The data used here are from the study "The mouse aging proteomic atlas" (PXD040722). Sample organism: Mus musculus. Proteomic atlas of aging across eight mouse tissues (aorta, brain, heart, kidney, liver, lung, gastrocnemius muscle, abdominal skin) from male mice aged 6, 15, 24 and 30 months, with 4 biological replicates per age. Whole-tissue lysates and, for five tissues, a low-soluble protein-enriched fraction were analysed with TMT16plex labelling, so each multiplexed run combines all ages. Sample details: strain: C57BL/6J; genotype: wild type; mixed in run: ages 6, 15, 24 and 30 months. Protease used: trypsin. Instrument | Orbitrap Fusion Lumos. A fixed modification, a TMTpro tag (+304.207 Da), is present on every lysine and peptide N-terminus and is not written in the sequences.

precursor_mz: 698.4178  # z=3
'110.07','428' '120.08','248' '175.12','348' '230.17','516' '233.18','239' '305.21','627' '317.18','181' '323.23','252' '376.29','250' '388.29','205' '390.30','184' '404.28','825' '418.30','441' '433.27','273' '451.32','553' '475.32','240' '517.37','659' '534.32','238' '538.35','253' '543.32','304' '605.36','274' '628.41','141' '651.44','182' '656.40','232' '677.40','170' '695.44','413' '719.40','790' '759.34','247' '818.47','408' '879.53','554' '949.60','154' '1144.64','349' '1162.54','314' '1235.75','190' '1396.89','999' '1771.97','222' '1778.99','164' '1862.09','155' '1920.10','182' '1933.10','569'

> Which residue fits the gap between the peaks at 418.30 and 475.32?
Here the gap is 57.02, a match for glycine (G) with its residue mass of 57.02.

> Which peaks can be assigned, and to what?
| m/z | ion |
|---|---|
| 305.21 | intact tag |
| 390.30 | a1 |
| 418.30 | b1 |
| 451.32 | y1 |
| 475.32 | b2 |
| 538.35 | y2 |
| 651.44 | y3 |
| 677.40 | b3 |
| 949.60 | y6 |
| 1144.64 | b7 |

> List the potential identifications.
LGW(+15.99)VRPDLGQLSK, 90%